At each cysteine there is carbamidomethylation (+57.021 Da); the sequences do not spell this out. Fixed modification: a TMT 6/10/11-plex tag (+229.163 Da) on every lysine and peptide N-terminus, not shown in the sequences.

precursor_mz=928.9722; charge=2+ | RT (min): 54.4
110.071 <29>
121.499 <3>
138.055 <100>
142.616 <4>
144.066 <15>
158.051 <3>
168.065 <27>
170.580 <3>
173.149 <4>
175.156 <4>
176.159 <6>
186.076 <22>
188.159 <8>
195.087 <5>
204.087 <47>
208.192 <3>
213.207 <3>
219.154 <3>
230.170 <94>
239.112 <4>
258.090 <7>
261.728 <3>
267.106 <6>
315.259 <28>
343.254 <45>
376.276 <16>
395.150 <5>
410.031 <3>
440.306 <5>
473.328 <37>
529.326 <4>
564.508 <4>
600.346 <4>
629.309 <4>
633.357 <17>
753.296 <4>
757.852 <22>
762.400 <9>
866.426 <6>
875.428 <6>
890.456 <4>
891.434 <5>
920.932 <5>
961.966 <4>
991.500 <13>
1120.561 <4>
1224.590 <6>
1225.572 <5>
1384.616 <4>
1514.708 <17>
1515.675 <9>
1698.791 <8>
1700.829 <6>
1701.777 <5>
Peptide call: LPCHETQECPK
Probability: 99%
Modifications: only the fixed ones
Formula: C73[13C]8H131N19[15N]2O24S2
Calculated mass: 1855.9326 Da
Error: -1.5 ppm
Intensity explained: 52%
Protein match: Fibulin-1 (FBLN1, A0A8P0TDL8)
Position in protein: 630-640
Organism: Canis lupus
Observed mass: 1855.930 Da
Ions assigned:
110.071 <29> = immonium H
121.499 <3> = n/a
138.055 <100> = n/a
142.616 <4> = n/a
144.066 <15> = n/a
158.051 <3> = n/a
168.065 <27> = n/a
170.580 <3> = n/a
173.149 <4> = n/a
175.156 <4> = n/a
176.159 <6> = n/a
186.076 <22> = n/a
188.159 <8> = n/a
195.087 <5> = n/a
204.087 <47> = n/a
208.192 <3> = n/a
213.207 <3> = n/a
219.154 <3> = n/a
230.170 <94> = cleaved tag
239.112 <4> = n/a
258.090 <7> = n/a
261.728 <3> = n/a
267.106 <6> = n/a
315.259 <28> = a1
343.254 <45> = b1
376.276 <16> = y1
395.150 <5> = int. PCH
410.031 <3> = n/a
440.306 <5> = b2
473.328 <37> = y2
529.326 <4> = n/a
564.508 <4> = n/a
600.346 <4> = b3
629.309 <4> = y8 2+
633.357 <17> = y3
753.296 <4> = int. PCHETQ
757.852 <22> = y10 2+
762.400 <9> = y4
866.426 <6> = b5
875.428 <6> = n/a
890.456 <4> = y5
891.434 <5> = n/a
920.932 <5> = n/a
961.966 <4> = n/a
991.500 <13> = y6
1120.561 <4> = y7
1224.590 <6> = b8
1225.572 <5> = n/a
1384.616 <4> = b9
1514.708 <17> = y10
1515.675 <9> = n/a
1698.791 <8> = n/a
1700.829 <6> = n/a
1701.777 <5> = n/a

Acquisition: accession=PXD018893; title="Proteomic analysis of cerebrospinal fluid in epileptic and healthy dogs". Source species: Canis lupus familiaris. Recorded for this sample: material: cerebrospinal fluid. Digest: trypsin. Instrument | Q Exactive Plus.